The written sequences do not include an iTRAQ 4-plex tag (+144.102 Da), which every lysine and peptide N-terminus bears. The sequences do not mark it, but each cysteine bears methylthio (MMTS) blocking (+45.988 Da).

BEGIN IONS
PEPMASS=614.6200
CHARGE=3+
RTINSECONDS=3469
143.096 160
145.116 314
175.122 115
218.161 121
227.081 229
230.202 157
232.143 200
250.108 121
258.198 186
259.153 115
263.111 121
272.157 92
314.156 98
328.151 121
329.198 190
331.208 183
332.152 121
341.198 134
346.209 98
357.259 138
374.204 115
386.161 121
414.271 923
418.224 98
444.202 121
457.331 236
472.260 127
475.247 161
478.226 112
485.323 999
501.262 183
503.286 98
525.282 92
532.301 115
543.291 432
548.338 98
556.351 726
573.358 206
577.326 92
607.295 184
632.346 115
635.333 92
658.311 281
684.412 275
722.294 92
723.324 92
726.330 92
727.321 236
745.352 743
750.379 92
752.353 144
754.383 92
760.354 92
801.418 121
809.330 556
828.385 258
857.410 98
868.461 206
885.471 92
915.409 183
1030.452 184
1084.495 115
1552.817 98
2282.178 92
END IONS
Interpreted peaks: 232.143 y2, 331.208 y3, 607.295 y5, 809.330 y7, 258.198 b1, 357.259 b2, 485.323 b4, 556.351 b5, 684.412 b6, 543.291 y5-CH4SO, 658.311 y6-CH4SO, 868.461 b8-H2O, 230.202 a1
Possible identities:
  LVGAAQDSM(+15.99)SDEM(+15.99)VGR	99%
Modifications: oxidation on M9 and oxidation on M13; Chemical formula: C70[13C]3H124N21[15N]O29S2; Calculated monoisotopic mass: 1840.8417 Da; Error: -1.9 ppm; Matched intensity: 36%; Backbone bonds with an ion: 9 of 15; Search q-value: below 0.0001; From protein: DUF1641 domain-containing protein (DN052_09355, A0A2W1K283); Protein positions: 39-54; Protein's organism: Acidithiobacillus ferrooxidans; Neutral mass: 1840.838 Da; Order not shown by the fragments: G3-A4, D7-M9, S10-D11, E12-M13, G15-R16

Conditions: Material from Acidithiobacillus ferrooxidans ATCC 53993 was analysed. Cells washed, sonicated; proteins precipitated, reduced (TCEP), alkylated (MMTS), trypsin-digested, iTRAQ 4-plex labelled (114 control, 115 adapted 100 mM CdSO4, 116 75 mM CdSO4 shock), pooled; nanoLC C18 250 min gradient, TripleTOF 5600 IDA. Conditions of this sample: strain: ATCC 53993; material: cells; itraq mix: control (114), adapted to 100 mM CdSO4 (115), 60 min shock in 75 mM CdSO4 (116). Digest: trypsin. Spectra from TripleTOF 5600.